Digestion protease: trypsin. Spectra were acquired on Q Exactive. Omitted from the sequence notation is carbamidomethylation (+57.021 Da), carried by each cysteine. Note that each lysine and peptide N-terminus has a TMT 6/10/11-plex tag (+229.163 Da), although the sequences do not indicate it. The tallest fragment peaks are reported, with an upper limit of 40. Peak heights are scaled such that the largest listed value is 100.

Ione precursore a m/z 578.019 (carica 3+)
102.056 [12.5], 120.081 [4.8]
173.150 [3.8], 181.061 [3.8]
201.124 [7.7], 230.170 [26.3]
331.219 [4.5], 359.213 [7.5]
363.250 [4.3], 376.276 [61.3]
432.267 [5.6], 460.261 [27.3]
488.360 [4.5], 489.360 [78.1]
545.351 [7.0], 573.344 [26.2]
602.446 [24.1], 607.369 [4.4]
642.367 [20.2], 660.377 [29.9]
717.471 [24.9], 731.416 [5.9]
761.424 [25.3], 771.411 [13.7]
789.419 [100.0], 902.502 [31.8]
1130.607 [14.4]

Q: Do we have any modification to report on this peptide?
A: No, none to report.

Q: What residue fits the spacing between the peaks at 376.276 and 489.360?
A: gap=113.084; residue=leucine or isoleucine (L/I); residue mass=113.084

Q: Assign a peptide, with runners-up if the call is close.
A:
1. ETISELLDILK (confident, 99%)

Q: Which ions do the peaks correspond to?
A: 102.056 (Imm-E), 201.124 (int. IS), 230.170 (tag ion), 331.219 (a1), 359.213 (b1), 376.276 (y1), 432.267 (a2), 460.261 (b2), 489.360 (y2), 545.351 (a3), 573.344 (b3), 602.446 (y3), 642.367 (b4-H2O), 660.377 (b4), 717.471 (y4), 761.424 (a5), 771.411 (b5-H2O), 789.419 (b5), 902.502 (b6), 1130.607 (b8)

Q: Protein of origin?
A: Apolipoprotein Da, duplicate 2 isoform X1 (apoda.2, A0AC58GAP7), residues 156 to 166.